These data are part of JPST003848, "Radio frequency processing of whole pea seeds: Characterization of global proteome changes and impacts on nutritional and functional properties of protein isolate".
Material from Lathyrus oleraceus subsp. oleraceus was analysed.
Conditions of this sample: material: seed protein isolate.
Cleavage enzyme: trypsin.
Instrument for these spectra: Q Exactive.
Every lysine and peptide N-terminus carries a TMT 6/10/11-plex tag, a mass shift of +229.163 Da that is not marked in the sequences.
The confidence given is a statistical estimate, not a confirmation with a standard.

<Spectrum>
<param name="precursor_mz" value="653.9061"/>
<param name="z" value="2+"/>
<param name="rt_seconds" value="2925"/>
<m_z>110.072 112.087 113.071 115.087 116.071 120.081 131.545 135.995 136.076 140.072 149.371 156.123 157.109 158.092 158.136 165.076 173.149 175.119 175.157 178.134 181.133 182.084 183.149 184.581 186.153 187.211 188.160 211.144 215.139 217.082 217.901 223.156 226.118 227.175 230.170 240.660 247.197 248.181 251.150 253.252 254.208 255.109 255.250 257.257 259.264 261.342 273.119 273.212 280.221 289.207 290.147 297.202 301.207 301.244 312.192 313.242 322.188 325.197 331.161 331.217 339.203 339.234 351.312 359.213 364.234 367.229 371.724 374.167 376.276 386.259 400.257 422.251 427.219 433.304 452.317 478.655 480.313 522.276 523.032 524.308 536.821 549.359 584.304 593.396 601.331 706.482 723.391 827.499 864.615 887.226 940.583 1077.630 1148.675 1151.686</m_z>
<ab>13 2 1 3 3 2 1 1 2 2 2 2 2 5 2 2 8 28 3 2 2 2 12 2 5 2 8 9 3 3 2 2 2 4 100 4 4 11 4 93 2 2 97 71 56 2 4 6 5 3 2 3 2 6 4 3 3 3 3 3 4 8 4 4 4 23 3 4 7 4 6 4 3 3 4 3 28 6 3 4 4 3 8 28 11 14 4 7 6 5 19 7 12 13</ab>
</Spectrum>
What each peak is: 175.119 [y1], 290.147 [y2], 601.331 [y5], 827.499 [y7], 940.583 [y8], 367.229 [b1], 480.313 [b2], 593.396 [b3], 706.482 [b4], 157.109 [y1-H2O], 158.092 [y1-NH3], 273.119 [y2-NH3], 374.167 [y3-NH3], 584.304 [y5-NH3], 339.234 [a1], 452.317 [a2], 312.192 [internal-PIT], 427.219 [internal-PITD], 110.072 [immonium H], 112.087 [immonium R-NH3], 230.170 [intact tag]
Sequence: HLLLPITDR
Assignment confidence: firm
Modified residues: only the fixed ones
Intensity explained: 35%
Taxon: Pisum sativum